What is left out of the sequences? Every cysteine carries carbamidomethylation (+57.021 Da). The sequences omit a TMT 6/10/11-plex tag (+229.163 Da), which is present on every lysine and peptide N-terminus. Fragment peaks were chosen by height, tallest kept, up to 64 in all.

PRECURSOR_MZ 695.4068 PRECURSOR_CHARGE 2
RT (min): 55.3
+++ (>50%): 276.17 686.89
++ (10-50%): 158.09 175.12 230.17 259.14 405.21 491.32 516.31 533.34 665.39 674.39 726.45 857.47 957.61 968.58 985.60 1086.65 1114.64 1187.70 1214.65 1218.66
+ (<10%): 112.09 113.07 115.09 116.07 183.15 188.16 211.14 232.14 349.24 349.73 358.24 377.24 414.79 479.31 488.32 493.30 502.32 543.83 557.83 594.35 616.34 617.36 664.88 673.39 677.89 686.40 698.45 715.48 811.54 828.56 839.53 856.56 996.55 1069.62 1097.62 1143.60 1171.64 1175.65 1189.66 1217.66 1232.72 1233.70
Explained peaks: {"175.12": "y1", "276.17": "y2", "405.21": "y3", "857.47": "y7", "377.24": "b1", "533.34": "b2", "856.56": "b5", "985.60": "b6", "493.30": "b6²⁺", "1114.64": "b7", "557.83": "b7²⁺", "158.09": "y1-NH3", "259.14": "y2-NH3", "996.55": "y8-NH3", "516.31": "b2-NH3", "726.45": "b4-NH3", "839.53": "b5-NH3", "968.58": "b6-NH3", "1097.62": "b7-NH3", "349.24": "a1", "828.56": "a5", "957.61": "a6", "1086.65": "a7", "686.40": "p-H2O²⁺", "686.89": "p-NH3²⁺", "183.15": "PI-CO internal", "211.14": "PI internal", "112.09": "R-NH3 immonium", "230.17": "whole tag"}
First choice: FRPIIEETR
Estimated confidence: very strong, 99%
Competing matches: -
PTMs: only the fixed ones
Molecular formula: C60[13C]4H105N16[15N]O17
Monoisotopic mass: 1388.7979 Da
Bonds covered: 6 of 8
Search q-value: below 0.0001
Protein match: non-specific serine/threonine protein kinase (sti, M9PI41)
Location: 96-104
Taxon: Drosophila melanogaster
Measured neutral mass: 1388.799 Da
Stretches of unproven order: P3-I5

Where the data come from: Biological source: Drosophila melanogaster. Conditions of this sample: material: embryos; time: 18-24 h after egg laying; extract: anti-HA immunoprecipitation; mixed conditions: BRWD3-HA IP and Oregon-R control IP, 3 replicates each. The peptides come from proteins digested with trypsin. Spectra from Orbitrap Fusion, fragmentation method HCD.